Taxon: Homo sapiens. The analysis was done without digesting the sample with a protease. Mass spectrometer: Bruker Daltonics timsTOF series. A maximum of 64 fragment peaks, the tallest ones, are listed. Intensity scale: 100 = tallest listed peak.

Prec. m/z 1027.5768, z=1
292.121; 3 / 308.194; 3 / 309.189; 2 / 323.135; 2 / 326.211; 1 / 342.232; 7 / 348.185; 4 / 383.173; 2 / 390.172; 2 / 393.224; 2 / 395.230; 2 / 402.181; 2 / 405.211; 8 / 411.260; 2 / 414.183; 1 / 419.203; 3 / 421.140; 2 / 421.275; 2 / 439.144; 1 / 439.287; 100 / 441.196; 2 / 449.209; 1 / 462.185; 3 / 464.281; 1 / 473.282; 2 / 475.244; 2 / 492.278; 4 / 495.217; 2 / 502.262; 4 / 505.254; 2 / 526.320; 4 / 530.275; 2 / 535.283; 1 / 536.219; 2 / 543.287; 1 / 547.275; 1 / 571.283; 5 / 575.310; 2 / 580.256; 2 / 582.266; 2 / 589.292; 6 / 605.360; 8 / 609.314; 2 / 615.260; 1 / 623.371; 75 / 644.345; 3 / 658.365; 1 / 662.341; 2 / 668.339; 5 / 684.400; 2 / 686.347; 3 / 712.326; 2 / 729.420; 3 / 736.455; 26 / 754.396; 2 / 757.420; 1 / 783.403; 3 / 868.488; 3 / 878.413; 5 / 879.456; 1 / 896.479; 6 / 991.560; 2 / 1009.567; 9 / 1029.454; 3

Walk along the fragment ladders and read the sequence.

With m/z 1027.5768 and charge 1+, the precursor has a neutral mass of 1026.570 Da.

y series (read from the C-terminus; start 19.018, water plus a proton):
y(n) 342.232: +323.214 = a gap, not read here
y(n) 439.287: +97.055 = P
y(n) 526.320: +87.033 = S
y(n) 623.371: +97.051 = P
y(n) 736.455: +113.084 = L/I
Between the last y ion and the whole peptide (MH+): 291.12 = a gap (could be Q + Y, in either order)

Starting from a proton (1.007), the b series reads from the N-terminus:
b(n) 405.211: +404.204 = a gap, not read here
b(n) 502.262: +97.051 = P
b(n) 589.292: +87.030 = S
b(n) 686.347: +97.055 = P
b(n) 783.403: +97.056 = P
b(n) 896.479: +113.076 = L/I
From the last b ion to the whole peptide (MH+, less water): 113.09 = L/I

From these steps alone: [gap 291.12]LPSPPLL. Read L as L or I.

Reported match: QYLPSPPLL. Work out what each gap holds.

- QY: calculated 291.122, observed 291.12
The whole peptide comes to 1026.575 Da, against 1026.570 measured.

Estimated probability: 98%
Peak labels:
int PPL: 308.194
y3: 342.232
int LPSP: 395.230
b3: 405.211
y4-H2O: 421.275
y4: 439.287
int PSPPL: 492.278
b4: 502.262
y5: 526.320
b5-H2O: 571.283
b5: 589.292
y6-H2O: 605.360
y6: 623.371
b6-H2O: 668.339
b6: 686.347
y7: 736.455
b7: 783.403
a8: 868.488
b8-NH3: 879.456
b8: 896.479
precursor-H2O: 1009.567